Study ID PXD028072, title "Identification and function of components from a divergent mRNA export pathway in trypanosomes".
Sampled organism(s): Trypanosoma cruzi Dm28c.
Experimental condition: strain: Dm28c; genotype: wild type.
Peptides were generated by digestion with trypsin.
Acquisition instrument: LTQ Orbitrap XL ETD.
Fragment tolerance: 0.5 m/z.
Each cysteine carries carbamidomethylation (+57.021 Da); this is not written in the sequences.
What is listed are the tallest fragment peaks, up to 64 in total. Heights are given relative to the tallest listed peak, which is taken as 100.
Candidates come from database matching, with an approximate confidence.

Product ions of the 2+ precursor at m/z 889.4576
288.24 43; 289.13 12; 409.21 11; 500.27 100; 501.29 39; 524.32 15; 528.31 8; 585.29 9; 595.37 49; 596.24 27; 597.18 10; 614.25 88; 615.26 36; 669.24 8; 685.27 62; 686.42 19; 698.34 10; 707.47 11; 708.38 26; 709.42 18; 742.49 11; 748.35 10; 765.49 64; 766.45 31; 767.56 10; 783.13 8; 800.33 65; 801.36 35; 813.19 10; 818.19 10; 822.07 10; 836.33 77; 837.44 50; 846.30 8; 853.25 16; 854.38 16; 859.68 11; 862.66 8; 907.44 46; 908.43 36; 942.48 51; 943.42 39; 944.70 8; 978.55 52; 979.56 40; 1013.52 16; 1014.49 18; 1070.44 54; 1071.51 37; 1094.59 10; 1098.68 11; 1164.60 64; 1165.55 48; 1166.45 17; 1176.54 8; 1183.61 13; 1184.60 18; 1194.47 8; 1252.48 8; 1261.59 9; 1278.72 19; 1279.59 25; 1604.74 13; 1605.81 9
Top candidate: (-17.03)-QAILDALGAAADANPDIR, 0.99
PTMs: cyclisation to pyroglutamate on the N-terminus
Molecular formula: C76H124N22O27
Theoretical neutral mass: 1776.9006 Da
Error: +0.0 ppm
From protein: Importin 1 (TCDM_03362, V5BTG7)
Stretches of unproven order: Q1-L4, P15-D16, I17-R18
What each peak is: y2 = 288.24 | b4 = 409.21 | y4 = 500.27 | y4 iso1 = 501.29 | b5 = 524.32 | b6 = 595.37 | y5 = 614.25 | y5 iso1 = 615.26 | y6 = 685.27 | y6 iso1 = 686.42 | b7 = 708.38 | b8-NH3 = 748.35 | b8 = 765.49 | b8 iso1 = 766.45 | y7 = 800.33 | y7 iso1 = 801.36 | b9 = 836.33 | b9 iso1 = 837.44 | b10 = 907.44 | y9 = 942.48 | y9 iso1 = 943.42 | b11 = 978.55 | b11 iso1 = 979.56 | y10 = 1013.52 | y11 = 1070.44 | y11 iso1 = 1071.51 | b13 = 1164.60 | b13 iso1 = 1165.55 | y12 = 1183.61 | b14-NH3 = 1261.59 | b14 = 1278.72